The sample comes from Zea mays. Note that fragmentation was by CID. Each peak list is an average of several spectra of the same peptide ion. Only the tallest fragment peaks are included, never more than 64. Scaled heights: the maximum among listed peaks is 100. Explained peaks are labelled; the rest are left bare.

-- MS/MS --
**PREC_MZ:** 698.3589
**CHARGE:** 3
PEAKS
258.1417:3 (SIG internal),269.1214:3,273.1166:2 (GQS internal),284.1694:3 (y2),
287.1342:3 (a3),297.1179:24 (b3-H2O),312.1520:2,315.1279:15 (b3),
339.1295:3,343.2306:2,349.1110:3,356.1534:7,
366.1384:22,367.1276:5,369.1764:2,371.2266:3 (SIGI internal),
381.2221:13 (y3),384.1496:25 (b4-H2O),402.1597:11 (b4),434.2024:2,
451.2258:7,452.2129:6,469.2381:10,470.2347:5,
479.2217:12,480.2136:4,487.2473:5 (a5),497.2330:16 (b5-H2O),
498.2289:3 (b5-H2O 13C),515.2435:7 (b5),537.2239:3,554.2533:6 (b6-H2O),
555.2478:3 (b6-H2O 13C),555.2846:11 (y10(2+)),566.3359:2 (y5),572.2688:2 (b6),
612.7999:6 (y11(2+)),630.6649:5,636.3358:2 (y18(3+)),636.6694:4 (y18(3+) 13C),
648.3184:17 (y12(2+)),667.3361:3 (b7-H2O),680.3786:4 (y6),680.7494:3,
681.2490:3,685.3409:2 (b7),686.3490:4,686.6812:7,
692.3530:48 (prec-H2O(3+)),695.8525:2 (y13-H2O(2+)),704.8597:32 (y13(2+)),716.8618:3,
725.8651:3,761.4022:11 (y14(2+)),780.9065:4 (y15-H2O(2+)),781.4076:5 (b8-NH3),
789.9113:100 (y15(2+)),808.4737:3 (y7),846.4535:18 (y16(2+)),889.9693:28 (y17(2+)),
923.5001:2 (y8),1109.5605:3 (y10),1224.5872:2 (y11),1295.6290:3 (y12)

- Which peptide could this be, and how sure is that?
    EGQSIGIIADGEDKNGKPHK [0.99]